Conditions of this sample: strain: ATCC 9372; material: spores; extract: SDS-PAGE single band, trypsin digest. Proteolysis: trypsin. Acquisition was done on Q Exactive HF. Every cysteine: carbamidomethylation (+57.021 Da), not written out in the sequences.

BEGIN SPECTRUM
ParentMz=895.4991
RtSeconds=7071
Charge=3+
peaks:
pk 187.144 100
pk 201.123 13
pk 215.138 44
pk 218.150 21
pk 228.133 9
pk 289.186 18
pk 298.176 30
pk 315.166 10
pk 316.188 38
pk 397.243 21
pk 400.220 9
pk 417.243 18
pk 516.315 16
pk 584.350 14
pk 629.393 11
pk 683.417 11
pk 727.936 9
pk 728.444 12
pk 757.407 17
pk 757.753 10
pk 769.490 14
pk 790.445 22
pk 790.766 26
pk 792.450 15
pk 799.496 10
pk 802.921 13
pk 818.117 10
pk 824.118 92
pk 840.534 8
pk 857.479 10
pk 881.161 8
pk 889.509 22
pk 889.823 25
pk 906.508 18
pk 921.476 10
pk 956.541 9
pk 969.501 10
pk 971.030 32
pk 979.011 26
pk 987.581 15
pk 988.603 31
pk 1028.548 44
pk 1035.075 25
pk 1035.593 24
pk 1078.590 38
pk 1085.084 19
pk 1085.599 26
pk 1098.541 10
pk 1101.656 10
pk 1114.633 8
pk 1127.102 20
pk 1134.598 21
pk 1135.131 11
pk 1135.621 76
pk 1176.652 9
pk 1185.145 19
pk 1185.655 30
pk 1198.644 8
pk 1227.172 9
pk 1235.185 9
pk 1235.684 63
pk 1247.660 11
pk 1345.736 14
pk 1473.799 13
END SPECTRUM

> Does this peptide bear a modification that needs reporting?
No.

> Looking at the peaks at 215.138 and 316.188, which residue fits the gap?
The gap is 101.050, which matches threonine (T), residue mass 101.048.

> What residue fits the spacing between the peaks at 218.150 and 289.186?
Observed difference: 71.036. Matching residue: alanine (A). Residue mass: 71.037.

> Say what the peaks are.
y(2): 218.150
y(3): 289.186
y(4): 417.243
y(5): 516.315
y(6): 629.393
y(8): 799.496
y(11): 1114.633
y(14)²⁺: 727.936
y(15)²⁺: 792.450
y(17)²⁺: 906.508
y(18)²⁺: 971.030
y(19)²⁺: 1035.075
y(20)²⁺: 1078.590
y(21)²⁺: 1135.621
y(22)²⁺: 1185.145
y(23)²⁺: 1235.684
y(23)³⁺: 824.118
b(2): 215.138
b(3): 316.188
b(18)²⁺: 979.011
b(19)²⁺: 1028.548
b(20)²⁺: 1085.084
b(22)²⁺: 1198.644
y(2)-NH3: 201.123
y(4)-NH3: 400.220
y(13)-H2O²⁺: 683.417
y(21)-NH3²⁺: 1127.102
y(22)-NH3²⁺: 1176.652
y(23)-NH3²⁺: 1227.172
b(3)-H2O: 298.176
b(4)-H2O: 397.243
a(2): 187.144
precursor-NH3³⁺: 889.823
int. VQ: 228.133
int. TVN: 315.166
y(22)²⁺ iso1: 1185.655

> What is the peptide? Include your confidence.
TITVNSKEVEEALRESVAVIVQAAK (confident, 99%)